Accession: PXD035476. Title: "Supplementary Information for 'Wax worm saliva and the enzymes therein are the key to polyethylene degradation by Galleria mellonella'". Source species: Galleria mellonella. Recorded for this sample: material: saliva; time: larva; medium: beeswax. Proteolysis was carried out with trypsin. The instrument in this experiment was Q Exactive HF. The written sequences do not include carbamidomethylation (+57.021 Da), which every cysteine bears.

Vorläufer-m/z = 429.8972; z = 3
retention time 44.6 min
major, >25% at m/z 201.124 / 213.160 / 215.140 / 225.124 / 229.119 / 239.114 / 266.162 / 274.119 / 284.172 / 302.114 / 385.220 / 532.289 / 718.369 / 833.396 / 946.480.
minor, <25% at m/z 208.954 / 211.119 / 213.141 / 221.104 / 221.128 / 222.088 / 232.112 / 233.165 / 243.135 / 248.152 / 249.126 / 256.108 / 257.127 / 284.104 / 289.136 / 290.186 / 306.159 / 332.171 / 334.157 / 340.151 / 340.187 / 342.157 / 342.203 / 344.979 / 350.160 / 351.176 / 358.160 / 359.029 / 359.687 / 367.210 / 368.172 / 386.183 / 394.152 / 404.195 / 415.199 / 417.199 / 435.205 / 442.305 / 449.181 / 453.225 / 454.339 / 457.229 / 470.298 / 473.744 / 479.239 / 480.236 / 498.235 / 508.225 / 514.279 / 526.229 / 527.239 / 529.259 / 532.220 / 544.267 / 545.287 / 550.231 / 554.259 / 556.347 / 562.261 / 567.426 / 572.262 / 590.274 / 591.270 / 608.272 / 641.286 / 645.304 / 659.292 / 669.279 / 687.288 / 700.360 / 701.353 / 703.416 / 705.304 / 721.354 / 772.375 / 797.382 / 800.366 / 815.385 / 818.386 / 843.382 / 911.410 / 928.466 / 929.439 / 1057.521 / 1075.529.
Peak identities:
* 284.172 = y2 +HK
* 385.220 = y3 +T
* 532.289 = y4 +F
* 718.369 = y5 +W
* 359.687 = y5²⁺
* 833.396 = y6 +D
* 417.199 = y6²⁺
* 946.480 = y7 +I
* 473.744 = y7²⁺
* 1075.529 = y8 +E
* 213.160 = b2 +LV
* 342.203 = b3 +E
* 266.162 = y2-H2O
* 367.210 = y3-H2O
* 514.279 = y4-H2O
* 700.360 = y5-H2O
* 351.176 = y5-NH3²⁺
* 815.385 = y6-H2O
* 928.466 = y7-H2O
* 1057.521 = y8-H2O
* 529.259 = y8-H2O²⁺
* 201.124 = int VE-CO
* 211.119 = int TH-CO
* 215.140 = int EI-CO
* 221.104 = int TH-H2O
* 221.128 = int FT-CO
* 225.124 = int EI-H2O
* 229.119 = int VE
* 239.114 = int TH
* 243.135 = int EI
* 249.126 = int FT
* 274.119 = int DW-CO
* 302.114 = int DW
* 306.159 = int WF-CO
* 334.157 = int WF
* 340.151 = int EID-H2O
* 358.160 = int EID
* 368.172 = int FTH-H2O
* 386.183 = int FTH
* 415.199 = int IDW
* 435.205 = int WFT
* 449.181 = int DWF
* 457.229 = int VEID
* 550.231 = int DWFT
* 572.262 = int WFTH
Best match: LVEIDWFTHK
Chance of being right: 99%
Next best: none
Molecular formula: C62H90N14O16
Error: +3.0 ppm
Matched intensity: 81%
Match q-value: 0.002
Source protein: Arylphorin-like (LOC113516215, A0ABM3N0F0)
Protein positions: 550-559
Species: Galleria mellonella
Peptide ends: one end was not made by the enzyme